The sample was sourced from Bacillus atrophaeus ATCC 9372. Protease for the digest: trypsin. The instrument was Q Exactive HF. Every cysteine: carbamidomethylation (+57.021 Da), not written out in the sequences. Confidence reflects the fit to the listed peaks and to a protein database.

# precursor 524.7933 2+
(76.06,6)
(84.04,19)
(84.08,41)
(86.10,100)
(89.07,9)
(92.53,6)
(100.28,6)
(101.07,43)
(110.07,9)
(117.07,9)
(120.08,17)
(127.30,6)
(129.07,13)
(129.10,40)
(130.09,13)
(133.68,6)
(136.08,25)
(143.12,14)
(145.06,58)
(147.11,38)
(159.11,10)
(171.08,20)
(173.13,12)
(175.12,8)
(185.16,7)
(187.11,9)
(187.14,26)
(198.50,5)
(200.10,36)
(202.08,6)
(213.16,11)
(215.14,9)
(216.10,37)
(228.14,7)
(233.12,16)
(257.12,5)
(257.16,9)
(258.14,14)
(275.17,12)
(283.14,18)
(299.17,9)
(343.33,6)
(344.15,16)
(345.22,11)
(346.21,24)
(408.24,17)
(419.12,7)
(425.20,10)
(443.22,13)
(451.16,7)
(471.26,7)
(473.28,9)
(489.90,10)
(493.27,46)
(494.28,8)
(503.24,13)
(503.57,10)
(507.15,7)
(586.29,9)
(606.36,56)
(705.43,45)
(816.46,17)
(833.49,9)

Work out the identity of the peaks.
mz,ion
84.04,imm. Q-NH3
84.08,imm. K-NH3
86.10,imm. L/I
101.07,imm. Q
117.07,a2
120.08,imm. F
129.07,int(GA)
129.10,y1-H2O
130.09,y1-NH3
145.06,b2
147.11,y1
185.16,int(VI-CO)
200.10,int(AQ)
213.16,int(VI)
216.10,b3
228.14,int(QV)
257.12,int(GAQ)
257.16,y2-H2O
258.14,y2-NH3
275.17,y2
299.17,int(AQV)
344.15,b4
346.21,y3
443.22,b5
493.27,y4
606.36,y5
705.43,y6
816.46,y7-NH3
833.49,y7

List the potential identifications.
SGAQVIFAQK 0.99

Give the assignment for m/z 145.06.
m/z 145.06 is labelled b2, which refers to the first 2 residues (SG), charge 1+.

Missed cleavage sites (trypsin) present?
Zero missed sites.

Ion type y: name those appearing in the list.
y1, y2, y3, y4, y5, y6 and y7.